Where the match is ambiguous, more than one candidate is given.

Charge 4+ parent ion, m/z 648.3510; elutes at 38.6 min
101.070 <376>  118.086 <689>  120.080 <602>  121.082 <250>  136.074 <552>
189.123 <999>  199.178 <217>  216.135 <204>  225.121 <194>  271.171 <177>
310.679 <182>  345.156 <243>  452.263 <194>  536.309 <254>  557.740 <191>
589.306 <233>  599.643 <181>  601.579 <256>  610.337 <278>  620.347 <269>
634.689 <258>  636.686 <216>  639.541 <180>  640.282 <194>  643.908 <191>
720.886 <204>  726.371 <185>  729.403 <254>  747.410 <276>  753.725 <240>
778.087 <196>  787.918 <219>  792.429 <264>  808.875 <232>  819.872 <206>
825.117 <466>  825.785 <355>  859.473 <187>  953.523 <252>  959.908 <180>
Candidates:
1. LQHIQAPLSWELVRPHIYGYAV | low
Peak assignments:
101.070 <376> [Q immonium]  118.086 <689> [y1]  120.080 <602> [?]  121.082 <250> [?]  136.074 <552> [Y immonium]
189.123 <999> [y2]  199.178 <217> [?]  216.135 <204> [?]  225.121 <194> [b2-NH3]  271.171 <177> [?]
310.679 <182> [b5++]  345.156 <243> [?]  452.263 <194> [?]  536.309 <254> [?]  557.740 <191> [?]
589.306 <233> [?]  599.643 <181> [?]  601.579 <256> [?]  610.337 <278> [?]  620.347 <269> [b5]
634.689 <258> [?]  636.686 <216> [?]  639.541 <180> [?]  640.282 <194> [?]  643.908 <191> [?]
720.886 <204> [?]  726.371 <185> [?]  729.403 <254> [?]  747.410 <276> [?]  753.725 <240> [?]
778.087 <196> [?]  787.918 <219> [?]  792.429 <264> [?]  808.875 <232> [?]  819.872 <206> [?]
825.117 <466> [b21+++]  825.785 <355> [?]  859.473 <187> [?]  953.523 <252> [b16++]  959.908 <180> [?]

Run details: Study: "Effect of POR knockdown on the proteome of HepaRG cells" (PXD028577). Species: Homo sapiens. The sample: strain: HepaRG; material: differentiated HepaRG cells; genotype: vector control. Protease for the digest: trypsin. The data come from 6550 iFunnel Q-TOF LC/MS.